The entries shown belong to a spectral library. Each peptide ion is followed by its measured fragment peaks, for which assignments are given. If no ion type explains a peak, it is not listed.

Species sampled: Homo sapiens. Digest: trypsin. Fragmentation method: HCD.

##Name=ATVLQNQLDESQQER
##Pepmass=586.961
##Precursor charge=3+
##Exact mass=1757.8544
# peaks
'145.098': 11 [a2]
'155.082': 12 [b2-H2O]
'158.093': 7 [y1-NH3]
'173.093': 33 [b2]
'175.120': 51 [y1]
'183.114': 25 [TV-H2O internal]
'185.167': 6 [VL-CO internal]
'201.124': 38 [TV internal]
'213.160': 9 [VL internal]
'216.099': 8 [SQ internal]
'229.120': 7 [LD internal]
'242.152': 7 [LQ internal]
'243.109': 26 [QN internal]
'245.078': 14 [DE internal]
'254.151': 100 [b3-H2O]
'258.110': 9 [QE internal]
'272.162': 15 [b3]
'304.163': 30 [y2]
'341.220': 7 [VLQ internal]
'356.197': 8 [LQN internal]
'432.222': 62 [y3]
'542.267': 14 [y4-H2O]
'560.281': 44 [y4]
'627.350': 8 [b6]
'647.314': 90 [y5]
'758.347': 15 [y6-H2O]
'776.357': 64 [y6]
'873.379': 9 [y7-H2O]
'891.388': 96 [y7]
'1004.479': 12 [y8]
END
Certainty: secure, 99%

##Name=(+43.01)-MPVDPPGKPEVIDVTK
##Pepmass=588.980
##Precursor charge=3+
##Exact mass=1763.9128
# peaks
'129.102': 38 [y1-H2O]
'130.087': 4 [y1-NH3]
'147.113': 12 [y1]
'169.134': 3 [PV-CO internal]
'186.124': 3 [GK internal]
'197.129': 2 [PV internal]
'227.103': 5 [PE internal]
'244.112': 7 [a2]
'248.161': 8 [y2]
'272.107': 7 [b2]
'283.177': 5 [PGK internal]
'312.156': 9 [PVD internal]
'347.230': 7 [y3]
'371.176': 11 [b3]
'380.230': 19 [PPGK internal]
'450.756': 28 [y8^2]
'462.258': 3 [y4]
'486.202': 39 [b4]
'530.963': 8 [y15^3]
'531.298': 8 [y15^3+i]
'554.284': 3 [PEVID internal]
'575.340': 5 [y5]
'583.255': 6 [b5]
'591.841': 8 [y11^2]
'640.367': 100 [y12^2]
'674.410': 5 [y6]
'697.881': 8 [y13^2]
'709.855': 6 [b13^2]
'737.330': 11 [b7]
'747.417': 4 [y14^2]
'795.942': 13 [y15^2]
'803.454': 6 [y7]
'865.426': 6 [b8]
'900.507': 29 [y8]
'1182.676': 3 [y11]
END
Certainty: secure, 99%

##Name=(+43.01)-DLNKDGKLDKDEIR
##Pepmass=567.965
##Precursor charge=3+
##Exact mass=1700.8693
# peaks
'131.045': 16 [a1]
'159.040': 18 [b1]
'175.119': 45 [y1]
'186.124': 20 [GK internal]
'201.123': 68 [LD-CO internal]
'228.134': 9 [LN internal]
'229.118': 19 [LD internal]
'243.145': 12 [NK internal]
'244.129': 14 [a2]
'254.114': 10 [b2-H2O]
'272.123': 15 [b2]
'288.203': 80 [y2]
'330.687': 17 [y5^2]
'358.172': 14 [a3]
'388.201': 22 [y6^2]
'414.236': 10 [DGKL internal]
'417.246': 53 [y3]
'444.743': 19 [y7^2]
'477.590': 14 [y12^3]
'515.286': 16 [y13^3]
'532.272': 76 [y4]
'537.300': 36 [y9^2]
'562.289': 15 [p-NH3^3]
'585.809': 9 [b10^2]
'594.814': 33 [y10^2]
'658.861': 52 [y11^2]
'660.367': 74 [y5]
'707.369': 28 [y12-NH3^2]
'715.883': 64 [y12^2]
'758.371': 9 [y6-NH3]
'775.394': 100 [y6]
'888.478': 60 [y7]
'1073.595': 18 [y9]
'1188.622': 23 [y10]
END
Certainty: secure, 99%

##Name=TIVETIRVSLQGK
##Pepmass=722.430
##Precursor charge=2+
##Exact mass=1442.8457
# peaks
'101.070': 8 [immonium Q]
'129.102': 13 [y1-H2O]
'130.086': 6 [y1-NH3]
'147.113': 12 [y1]
'187.144': 100 [a2]
'201.124': 4 [SL internal]
'204.134': 32 [y2]
'215.139': 59 [b2]
'229.119': 3 [VE internal]
'314.180': 2 [y3-H2O]
'314.208': 10 [b3]
'315.169': 4 [y3-NH3]
'332.193': 9 [y3]
'443.253': 3 [b4]
'445.284': 5 [y4]
'500.299': 2 [b9^2]
'501.314': 2 [y9^2]
'532.311': 2 [y5]
'565.840': 5 [y10^2]
'606.860': 2 [y11-NH3^2]
'615.364': 31 [y11^2]
'671.904': 8 [y12^2]
'713.428': 9 [p-H2O^2]
'713.925': 12 [p-NH3^2]
'787.483': 7 [y7]
'813.499': 4 [b7]
'900.569': 7 [y8]
'1001.609': 15 [y9]
'1112.668': 15 [b10]
'1130.651': 28 [y10]
'1212.708': 10 [y11-NH3]
'1229.719': 45 [y11]
'1240.719': 15 [b11]
END
Certainty: secure, 99%

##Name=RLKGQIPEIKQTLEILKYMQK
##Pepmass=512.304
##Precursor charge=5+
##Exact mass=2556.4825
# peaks
'129.102': 100 [y1-H2O]
'130.087': 7 [y1-NH3]
'136.076': 23 [immonium Y]
'147.113': 19 [y1]
'186.087': 5 [GQ internal]
'227.103': 18 [PE internal]
'258.145': 6 [y2-NH3]
'270.193': 5 [b2]
'340.220': 6 [b6-NH3^2]
'348.729': 17 [b6^2]
'405.732': 12 [y6^2]
'406.211': 5 [y3]
'461.777': 52 [b8^2]
'508.698': 6 [p-H2O^5]
'508.899': 18 [p-NH3^5]
'509.102': 21 [p-NH3^5+i]
'509.301': 14 [p-NH3^5+2i]
'509.500': 11 [p-NH3^5+3i]
'518.320': 30 [b9^2]
'545.662': 16 [b14^3]
'545.984': 29 [y13^3]
'569.276': 39 [y4]
'621.356': 27 [y15^3]
'633.860': 19 [y10^2]
'668.453': 11 [a6]
'688.883': 7 [y11-H2O^2]
'689.381': 21 [y11-NH3^2]
'696.450': 29 [b6]
'697.890': 29 [y11^2]
'761.936': 7 [y12^2]
'810.455': 18 [y6]
'817.975': 14 [b14^2]
'874.522': 6 [b15^2]
'875.018': 7 [b15^2+i]
'922.542': 15 [b8]
'1052.580': 7 [y8]
END
Certainty: secure, 99%